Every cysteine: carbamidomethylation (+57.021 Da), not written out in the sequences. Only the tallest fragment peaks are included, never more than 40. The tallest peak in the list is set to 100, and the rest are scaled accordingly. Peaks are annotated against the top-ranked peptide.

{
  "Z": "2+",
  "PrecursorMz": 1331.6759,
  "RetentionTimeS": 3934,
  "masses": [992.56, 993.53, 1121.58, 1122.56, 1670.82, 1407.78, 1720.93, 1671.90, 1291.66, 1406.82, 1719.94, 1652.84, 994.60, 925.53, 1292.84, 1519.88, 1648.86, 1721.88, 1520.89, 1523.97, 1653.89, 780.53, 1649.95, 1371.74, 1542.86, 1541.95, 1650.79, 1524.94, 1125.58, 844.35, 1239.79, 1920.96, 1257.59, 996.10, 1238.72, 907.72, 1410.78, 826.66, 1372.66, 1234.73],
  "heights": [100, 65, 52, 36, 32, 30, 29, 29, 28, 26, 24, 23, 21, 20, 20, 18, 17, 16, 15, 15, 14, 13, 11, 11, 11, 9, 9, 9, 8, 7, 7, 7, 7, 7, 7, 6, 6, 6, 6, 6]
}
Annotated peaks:
780.53: y6
992.56: y8 +PD
1121.58: y9 +E
1234.73: y10 +L
1291.66: y11 +G
1406.82: y12 +D
1519.88: y13 +I
1648.86: y14 +E
1719.94: y15 +A
996.10: y18 2+ +ATV
844.35: b9
1371.74: b14
1541.95: b16 +GL
1670.82: b17 +E
826.66: b9-H2O
925.53: b10-H2O
1238.72: b13-H2O
1239.79: b13-NH3
1410.78: b15-H2O
1523.97: b16-H2O
1652.84: b17-H2O
993.53: y8 13C
1122.56: y9 13C
1292.84: y11 13C
1372.66: b14 13C
1520.89: y13 13C
1524.94: b16-H2O 13C
1542.86: b16 13C
1649.95: y14 13C
1653.89: b17-H2O 13C
1671.90: b17 13C
1720.93: y15 13C
Rank 1: SLLVSGDATVAEIDGLEPDTEYIVR
Certainty: secure, 99%
Formula: C116H188N28O43; Theoretical neutral mass: 2661.3385 Da; Precursor error: -0.5 ppm; Intensity explained: 87%; Bond coverage: 11 of 24; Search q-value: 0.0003; From protein: Collagen alpha-1(VII) chain (Col7a1, Q63870); Protein positions: 729-753; Neutral mass: 2661.337 Da

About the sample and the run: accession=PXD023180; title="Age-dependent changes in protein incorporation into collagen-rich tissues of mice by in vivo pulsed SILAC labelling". The sample was taken from Mus musculus. Protein digestion was performed with trypsin. Fragmentation: CID. Expect fragment mass errors of up to 0.5 m/z.